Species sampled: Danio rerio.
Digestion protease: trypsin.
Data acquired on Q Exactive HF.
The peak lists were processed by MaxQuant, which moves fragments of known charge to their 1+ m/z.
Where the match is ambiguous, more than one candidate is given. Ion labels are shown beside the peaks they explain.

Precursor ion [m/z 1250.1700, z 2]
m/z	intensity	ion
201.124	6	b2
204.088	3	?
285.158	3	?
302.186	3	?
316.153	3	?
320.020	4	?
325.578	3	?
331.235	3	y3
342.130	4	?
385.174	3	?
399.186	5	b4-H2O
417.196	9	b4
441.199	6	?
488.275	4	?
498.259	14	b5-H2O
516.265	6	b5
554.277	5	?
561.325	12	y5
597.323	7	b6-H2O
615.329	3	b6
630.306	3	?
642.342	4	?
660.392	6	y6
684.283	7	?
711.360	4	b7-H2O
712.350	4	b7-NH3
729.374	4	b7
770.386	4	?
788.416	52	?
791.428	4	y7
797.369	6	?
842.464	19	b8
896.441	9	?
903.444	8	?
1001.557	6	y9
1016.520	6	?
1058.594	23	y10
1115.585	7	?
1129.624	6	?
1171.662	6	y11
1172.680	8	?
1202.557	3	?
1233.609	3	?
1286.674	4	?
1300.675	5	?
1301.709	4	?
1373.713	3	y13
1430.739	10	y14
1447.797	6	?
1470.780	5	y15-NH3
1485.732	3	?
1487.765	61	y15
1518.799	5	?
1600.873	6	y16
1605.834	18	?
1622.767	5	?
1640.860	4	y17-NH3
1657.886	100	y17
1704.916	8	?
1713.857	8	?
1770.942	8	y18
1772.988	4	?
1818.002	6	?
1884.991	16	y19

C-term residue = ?
Lysine, i.e. K.

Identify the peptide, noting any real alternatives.
SITDVVNIGIGGSDLGPLMVTEALK [confident, 99%]